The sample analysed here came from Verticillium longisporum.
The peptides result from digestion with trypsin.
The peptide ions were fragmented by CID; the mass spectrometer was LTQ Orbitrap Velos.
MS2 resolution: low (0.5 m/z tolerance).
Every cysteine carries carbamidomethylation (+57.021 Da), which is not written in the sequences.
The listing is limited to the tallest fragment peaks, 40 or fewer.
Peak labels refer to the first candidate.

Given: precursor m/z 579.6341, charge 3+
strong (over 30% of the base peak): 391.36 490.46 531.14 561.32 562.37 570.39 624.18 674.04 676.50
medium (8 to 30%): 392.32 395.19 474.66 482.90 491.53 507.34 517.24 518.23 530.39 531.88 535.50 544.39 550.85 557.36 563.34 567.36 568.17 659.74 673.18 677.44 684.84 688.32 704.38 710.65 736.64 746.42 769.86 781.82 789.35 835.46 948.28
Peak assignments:
- 391.36: y3
- 490.46: y4
- 561.32: y5
- 676.50: y6
- 789.35: y7
- 517.24: y9^2
- 769.86: y14^2
- 557.36: b6
- 704.38: b7
- 835.46: b8
- 531.14: b10^2
- 624.18: b12^2
- 674.04: b13^2
- 781.82: b15^2
- 544.39: y5-NH3
- 392.32: y3 isotope
- 491.53: y4 isotope
- 677.44: y6 isotope
Best hit: VVDTAAFMLIDAVESR
Probability correct: 99%
Elemental formula: C76H125N19O25S | Calculated mass: 1735.8815 Da | Mass error: -0.6 ppm | Bond coverage: 10 of 15 | Observed mass: 1735.880 Da | Stretches of unproven order: D3-A6, E14-S15